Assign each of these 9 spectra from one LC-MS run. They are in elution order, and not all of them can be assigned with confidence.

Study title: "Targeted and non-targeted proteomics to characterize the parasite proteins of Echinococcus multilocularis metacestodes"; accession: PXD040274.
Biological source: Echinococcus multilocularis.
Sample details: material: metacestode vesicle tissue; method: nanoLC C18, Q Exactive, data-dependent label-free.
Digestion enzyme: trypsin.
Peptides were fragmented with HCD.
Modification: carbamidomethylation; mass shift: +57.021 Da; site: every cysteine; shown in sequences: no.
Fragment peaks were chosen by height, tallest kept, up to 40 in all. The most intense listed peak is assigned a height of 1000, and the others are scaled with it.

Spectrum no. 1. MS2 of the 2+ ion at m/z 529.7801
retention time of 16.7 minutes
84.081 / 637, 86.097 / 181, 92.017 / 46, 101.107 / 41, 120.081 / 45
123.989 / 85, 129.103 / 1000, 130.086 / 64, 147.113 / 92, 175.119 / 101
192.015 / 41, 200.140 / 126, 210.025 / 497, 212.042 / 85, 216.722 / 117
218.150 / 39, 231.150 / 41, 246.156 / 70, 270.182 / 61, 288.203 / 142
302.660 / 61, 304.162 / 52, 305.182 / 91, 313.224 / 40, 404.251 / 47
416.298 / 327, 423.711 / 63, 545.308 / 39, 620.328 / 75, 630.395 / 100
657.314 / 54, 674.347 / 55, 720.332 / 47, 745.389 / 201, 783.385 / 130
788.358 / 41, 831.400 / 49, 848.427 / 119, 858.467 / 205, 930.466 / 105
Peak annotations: 147.113 y1 +K; 218.150 y2 +A; 305.182 y3 +S; 404.251 y4 +V; 620.328 y6 +SE; 783.385 y7 +Y; 930.466 y8 +F; 129.103 y1-H2O; 130.086 y1-NH3; 101.107 a1; 84.081 imm K-NH3; 120.081 imm F
First choice: KFYSEVSAK (90%)
Modified residues: none; Formula: C49H75N11O15; Bond coverage: 7 of 8; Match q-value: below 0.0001; Source protein: Proliferation associated protein 2G4 (EmuJ_000781200, A0A068YAE1); Order taken from the database: S4-E5
Another precursor seems to contribute: AKLAEQIER (2+), giving 175.119 y1; 200.140 b2; 304.162 y2; 313.224 b3; 545.308 y4; 674.347 y5; 745.389 y6; 858.467 y7

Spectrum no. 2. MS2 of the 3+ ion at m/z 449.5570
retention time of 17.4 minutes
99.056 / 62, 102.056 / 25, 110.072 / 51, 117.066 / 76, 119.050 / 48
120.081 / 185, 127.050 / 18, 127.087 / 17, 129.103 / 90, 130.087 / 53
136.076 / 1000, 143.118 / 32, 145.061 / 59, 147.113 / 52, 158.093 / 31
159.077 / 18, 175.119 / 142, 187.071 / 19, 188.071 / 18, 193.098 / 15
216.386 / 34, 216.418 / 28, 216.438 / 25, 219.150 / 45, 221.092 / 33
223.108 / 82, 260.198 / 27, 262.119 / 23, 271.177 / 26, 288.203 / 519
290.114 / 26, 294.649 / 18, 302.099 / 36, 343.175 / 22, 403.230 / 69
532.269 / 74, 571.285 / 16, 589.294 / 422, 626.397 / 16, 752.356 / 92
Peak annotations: 147.113 y1 +K; 260.198 y2 +L; 129.103 y1-H2O; 130.087 y1-NH3; 294.649 y5-NH3 2+; 219.150 a2; 102.056 imm E; 110.072 imm H; 120.081 imm F
First choice: VFQETHESELK (60%)
Another precursor seems to contribute: GSYGEDLR (2+), giving 145.061 b2; 175.119 y1; 288.203 y2; 403.230 y3; 532.269 y4; 589.294 y5; 752.356 y6

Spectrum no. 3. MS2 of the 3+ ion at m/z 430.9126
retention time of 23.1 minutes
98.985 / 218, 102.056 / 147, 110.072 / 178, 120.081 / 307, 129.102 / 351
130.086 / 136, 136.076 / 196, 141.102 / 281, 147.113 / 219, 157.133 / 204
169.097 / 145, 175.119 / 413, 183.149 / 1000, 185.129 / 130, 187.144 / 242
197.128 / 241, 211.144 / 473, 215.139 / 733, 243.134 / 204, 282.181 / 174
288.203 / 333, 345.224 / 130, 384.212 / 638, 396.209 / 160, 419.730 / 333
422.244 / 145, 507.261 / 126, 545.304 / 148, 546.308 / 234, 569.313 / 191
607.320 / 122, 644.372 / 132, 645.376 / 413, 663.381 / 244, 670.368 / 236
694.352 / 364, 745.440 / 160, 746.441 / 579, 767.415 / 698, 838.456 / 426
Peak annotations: 175.119 y1 +R; 345.224 y3 +LG; 569.313 y5 +SH; 670.368 y6 +T; 767.415 y7 +P; 384.212 y7 2+; 838.456 y8 +A; 419.730 y8 2+; 243.134 b2 +IE; 215.139 a2; 282.181 internal PIA; 102.056 imm E; 110.072 imm H
First choice: IEPIAPTSHLGR (99%)
Modified residues: none; Formula: C57H95N17O17; Bond coverage: 7 of 11; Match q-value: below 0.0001; Source protein: Iron dependent peroxidase (EmuJ_001133900, A0A068YJZ2); Order taken from the database: I1-E2, P3-I4, S8-H9, L10-G11

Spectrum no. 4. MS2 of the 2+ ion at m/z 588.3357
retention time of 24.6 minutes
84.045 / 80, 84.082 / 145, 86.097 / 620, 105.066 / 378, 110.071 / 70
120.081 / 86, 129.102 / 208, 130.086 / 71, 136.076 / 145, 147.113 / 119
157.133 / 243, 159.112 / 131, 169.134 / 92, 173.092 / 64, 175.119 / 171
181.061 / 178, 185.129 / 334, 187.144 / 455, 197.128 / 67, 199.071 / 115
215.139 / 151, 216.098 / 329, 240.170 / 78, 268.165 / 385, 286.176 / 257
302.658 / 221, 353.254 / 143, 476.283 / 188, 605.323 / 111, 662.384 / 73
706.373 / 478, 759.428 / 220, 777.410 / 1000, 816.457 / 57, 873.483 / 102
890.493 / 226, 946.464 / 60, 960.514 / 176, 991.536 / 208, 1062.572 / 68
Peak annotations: 175.119 y1 +R; 476.283 y4 +STL; 605.323 y5 +E; 706.373 y6 +T; 777.410 y7 +A; 890.493 y8 +I; 991.536 y9 +T; 1062.572 y10 +A; 185.129 b2 +LA; 286.176 b3 +T; 268.165 b3-H2O; 157.133 a2; 173.092 internal AT; 187.144 internal TI-CO; 197.128 internal TI-H2O; 215.139 internal TI; 84.045 imm E-H2O; 86.097 imm L/I
First choice: LATIATESTLR (99%)
Modified residues: none; Formula: C50H90N14O18; Bond coverage: 8 of 10; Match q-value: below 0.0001; Source protein: RuvB-like helicase (EmuJ_000851100, A0A068YF01); Order taken from the database: S8-L10
Another precursor seems to contribute: SQSGGPPSFLAK (2+), giving 147.113 y1; 216.098 b2; 662.384 y6; 816.457 y8; 873.483 y9; 960.514 y10

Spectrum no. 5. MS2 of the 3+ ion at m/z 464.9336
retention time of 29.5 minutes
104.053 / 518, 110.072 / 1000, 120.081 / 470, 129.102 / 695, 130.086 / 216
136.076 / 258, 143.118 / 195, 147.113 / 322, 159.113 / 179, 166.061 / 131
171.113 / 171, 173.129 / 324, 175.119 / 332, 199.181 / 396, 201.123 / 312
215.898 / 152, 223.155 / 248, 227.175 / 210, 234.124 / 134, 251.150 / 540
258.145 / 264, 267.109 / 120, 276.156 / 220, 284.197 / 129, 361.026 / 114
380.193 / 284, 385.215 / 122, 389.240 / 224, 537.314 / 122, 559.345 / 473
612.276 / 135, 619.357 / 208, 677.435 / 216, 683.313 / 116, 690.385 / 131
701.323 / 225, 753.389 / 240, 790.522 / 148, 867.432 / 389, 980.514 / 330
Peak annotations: 147.113 y1 +K; 537.314 y4 +SFR; 753.389 y6 +SE; 867.432 y7 +N; 980.514 y8 +L; 129.102 y1-H2O; 130.086 y1-NH3; 159.113 a2; 120.081 imm F
First choice: VSLILNSESFRK (90%)
Modified residues: none; Formula: C62H105N17O19; Bond coverage: 5 of 11; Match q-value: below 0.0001; Source protein: Adducin related protein (EmuJ_000830600, A0A068YEQ8); Order taken from the database: V1-I4, S7-E8, S9-R11
Another precursor seems to contribute: IHEYSAMGLLEK (3+), giving 251.150 b2; 276.156 y2; 380.193 b3; 389.240 y3; 559.345 y5; 690.385 y6; 701.323 b6

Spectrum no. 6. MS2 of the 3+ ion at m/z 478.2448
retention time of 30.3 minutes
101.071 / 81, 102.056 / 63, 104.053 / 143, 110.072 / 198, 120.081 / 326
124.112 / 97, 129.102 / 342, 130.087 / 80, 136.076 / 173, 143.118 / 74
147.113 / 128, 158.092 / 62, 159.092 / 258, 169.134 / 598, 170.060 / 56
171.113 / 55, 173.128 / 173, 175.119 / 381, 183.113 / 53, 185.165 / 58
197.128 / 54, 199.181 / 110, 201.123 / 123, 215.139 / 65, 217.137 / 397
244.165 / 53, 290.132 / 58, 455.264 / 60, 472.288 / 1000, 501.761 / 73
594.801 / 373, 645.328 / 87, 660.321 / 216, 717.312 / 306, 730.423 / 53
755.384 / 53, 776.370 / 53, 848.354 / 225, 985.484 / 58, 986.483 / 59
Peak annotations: 175.119 y1 +R; 472.288 y4 +PSL; 501.761 y8 2+; 594.801 y9 2+ +W; 660.321 y10 2+ +M; 158.092 y1-NH3; 455.264 y4-NH3; 985.484 y8-NH3; 217.137 a2; 173.128 internal SL-CO; 183.113 internal SL-H2O; 201.123 internal SL; 104.053 imm M; 159.092 imm W; 986.483 y8-NH3 isotope
First choice: IMWCVRDPSLR (99%)
Modified residues: only the fixed ones; Formula: C62H101N19O16S2; Bond coverage: 5 of 10; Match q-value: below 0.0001; Source protein: Polyadenylate-binding protein (EmuJ_000689000, A0A068YAR2); Order taken from the database: C4-D7, P8-L10

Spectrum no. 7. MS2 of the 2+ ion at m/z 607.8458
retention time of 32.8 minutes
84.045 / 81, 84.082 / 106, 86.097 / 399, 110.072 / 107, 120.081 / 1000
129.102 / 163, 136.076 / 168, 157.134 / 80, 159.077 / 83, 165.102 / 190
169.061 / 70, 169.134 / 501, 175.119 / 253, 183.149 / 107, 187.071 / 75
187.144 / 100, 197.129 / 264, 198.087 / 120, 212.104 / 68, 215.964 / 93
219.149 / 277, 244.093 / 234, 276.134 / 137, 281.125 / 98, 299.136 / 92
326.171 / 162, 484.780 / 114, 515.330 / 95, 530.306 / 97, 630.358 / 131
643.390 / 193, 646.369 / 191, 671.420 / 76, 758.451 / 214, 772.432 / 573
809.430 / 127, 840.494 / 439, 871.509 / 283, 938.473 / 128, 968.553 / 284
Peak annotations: 175.119 y1 +R; 530.306 y4 +NQL; 643.390 y5 +I; 772.432 y6 +E; 871.509 y7 +V; 968.553 y8 +P; 484.780 y8 2+; 219.149 a2; 169.134 internal VP-CO; 197.129 internal VP; 326.171 internal PVE; 84.045 imm E-H2O; 86.097 imm L/I; 120.081 imm F
First choice: FVPVEINQLR (99%)
Modified residues: none; Formula: C56H91N15O15; Bond coverage: 6 of 9; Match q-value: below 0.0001; Order taken from the database: F1-V2, N7-L9

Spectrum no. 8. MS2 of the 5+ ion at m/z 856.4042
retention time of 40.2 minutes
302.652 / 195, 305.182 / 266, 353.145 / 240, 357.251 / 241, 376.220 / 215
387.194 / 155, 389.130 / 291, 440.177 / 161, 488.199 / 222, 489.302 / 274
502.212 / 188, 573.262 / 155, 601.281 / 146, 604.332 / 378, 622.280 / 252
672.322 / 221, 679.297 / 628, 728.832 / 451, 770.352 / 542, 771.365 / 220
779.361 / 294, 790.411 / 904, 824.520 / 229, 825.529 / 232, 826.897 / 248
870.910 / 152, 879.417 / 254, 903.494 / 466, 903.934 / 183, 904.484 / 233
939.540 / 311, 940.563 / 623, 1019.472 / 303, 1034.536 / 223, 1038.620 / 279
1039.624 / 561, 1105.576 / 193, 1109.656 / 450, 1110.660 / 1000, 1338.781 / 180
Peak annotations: 305.182 y3 +ASK; 376.220 y4 +A; 489.302 y5 +L; 604.332 y6 +D; 790.411 y7 +W; 903.494 y8 +L; 1034.536 y9 +M; 1105.576 y10 +A; 903.934 y17 2+; 1019.472 y19 2+ +CA; 622.280 b11 2+; 679.297 b12 2+ +N; 728.832 b13 2+ +V; 779.361 b14 2+ +T; 879.417 b16 2+ +IS; 387.194 y7-NH3 2+; 770.352 b14-H2O 2+; 826.897 b15-H2O 2+; 870.910 b16-NH3 2+
First choice: TDHFGHTGYLNNVTISPDGTLCASGGKDEQAMLWDLAASK (90%)
Modified residues: only the fixed ones; Formula: C184H281N51O63S2; Bond coverage: 15 of 39; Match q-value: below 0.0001; Source protein: Small ribosomal subunit protein RACK1 (EmuJ_001132500, A0A068YN68); Order taken from the database: T1-N11, I15-S16, P17-L21, C22-A23, S24-Q30, A38-K40
Another precursor seems to contribute: VSGEDIAVDSPIGLLPK (2+), giving 357.251 y3; 488.199 b5; 601.281 b6; 672.322 b7; 824.520 y8; 1038.620 y10; 1109.656 y11

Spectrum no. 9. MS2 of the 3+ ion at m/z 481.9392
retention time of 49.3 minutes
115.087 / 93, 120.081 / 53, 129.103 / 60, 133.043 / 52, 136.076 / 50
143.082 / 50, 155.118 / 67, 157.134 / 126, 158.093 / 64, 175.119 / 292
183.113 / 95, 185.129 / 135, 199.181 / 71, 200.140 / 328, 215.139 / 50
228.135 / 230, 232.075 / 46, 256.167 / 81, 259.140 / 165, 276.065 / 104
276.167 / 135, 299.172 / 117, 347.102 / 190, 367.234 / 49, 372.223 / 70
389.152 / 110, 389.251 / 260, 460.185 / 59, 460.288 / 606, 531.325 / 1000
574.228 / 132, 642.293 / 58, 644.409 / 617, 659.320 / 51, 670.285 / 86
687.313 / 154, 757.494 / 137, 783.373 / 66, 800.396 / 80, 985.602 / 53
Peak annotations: 175.119 y1 +R; 276.167 y2 +T; 389.251 y3 +L; 460.288 y4 +A; 531.325 y5 +A; 644.409 y6 +L; 757.494 y7 +L; 985.602 y9 +DL; 228.135 b2 +NL; 299.172 b3 +A; 574.228 b5 +CD; 687.313 b6 +L; 800.396 b7 +L; 158.093 y1-NH3; 259.140 y2-NH3; 372.223 y3-NH3; 670.285 b6-NH3; 783.373 b7-NH3; 200.140 a2; 659.320 a6; 115.087 internal AA-CO; 143.082 internal AA; 157.134 internal LA-CO; 185.129 internal LA; 215.139 internal LT; 232.075 internal AC; 256.167 internal LAA; 276.065 internal CD; 347.102 internal ACD; 389.152 internal CDL; 460.185 internal LACD; 133.043 imm C(cam)
First choice: NLACDLLLAALTR (99%)
Modified residues: only the fixed ones; Formula: C62H110N18O19S; Bond coverage: 11 of 12; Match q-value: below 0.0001; Source protein: Ran GTPase activating protein 1 (EmuJ_000100600, A0A087VY63); Order taken from the database: N1-L2